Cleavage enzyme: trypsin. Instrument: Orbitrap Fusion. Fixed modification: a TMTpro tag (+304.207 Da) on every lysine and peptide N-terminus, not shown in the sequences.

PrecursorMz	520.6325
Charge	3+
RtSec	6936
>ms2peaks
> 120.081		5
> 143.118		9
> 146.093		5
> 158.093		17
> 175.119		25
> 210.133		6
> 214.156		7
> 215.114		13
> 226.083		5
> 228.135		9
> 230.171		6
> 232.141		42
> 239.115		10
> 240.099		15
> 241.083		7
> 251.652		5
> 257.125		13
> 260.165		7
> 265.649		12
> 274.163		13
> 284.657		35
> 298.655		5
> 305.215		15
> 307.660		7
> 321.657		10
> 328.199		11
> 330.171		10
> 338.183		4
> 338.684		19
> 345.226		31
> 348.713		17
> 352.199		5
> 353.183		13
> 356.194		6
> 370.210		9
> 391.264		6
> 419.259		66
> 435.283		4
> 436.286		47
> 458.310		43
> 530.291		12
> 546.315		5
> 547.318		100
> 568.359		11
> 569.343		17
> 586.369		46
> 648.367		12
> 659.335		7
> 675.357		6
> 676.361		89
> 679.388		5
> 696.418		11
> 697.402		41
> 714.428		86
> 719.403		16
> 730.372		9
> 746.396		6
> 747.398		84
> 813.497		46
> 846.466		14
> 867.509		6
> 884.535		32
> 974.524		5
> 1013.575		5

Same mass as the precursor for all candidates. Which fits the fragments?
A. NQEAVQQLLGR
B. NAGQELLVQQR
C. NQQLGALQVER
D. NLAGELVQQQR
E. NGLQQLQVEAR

The answer is A, NQEAVQQLLGR. Matched ions (b and y): 15 for A, 4 for B, 4 for C, 2 for D and 2 for E.

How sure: almost certain, 99%
Marked peaks: 158.093 y1-NH3, 175.119 y1, 215.114 y2-NH3, 228.135 internal-VQ, 232.141 y2, 257.125 internal-QQ, 305.215 whole tag, 328.199 y3-NH3, 345.226 y3, 356.194 internal-VQQ, 370.210 internal-QQL, 391.264 a1, 419.259 b1, 458.310 y4, 530.291 b2-NH3, 547.318 b2, 569.343 y5-NH3, 586.369 y5, 648.367 a3, 659.335 b3-NH3, 676.361 b3, 697.402 y6-NH3, 714.428 y6, 719.403 a4, 730.372 b4-NH3, 747.398 b4, 813.497 y7, 846.466 b5, 867.509 y8-NH3, 884.535 y8, 974.524 b6, 1013.575 y9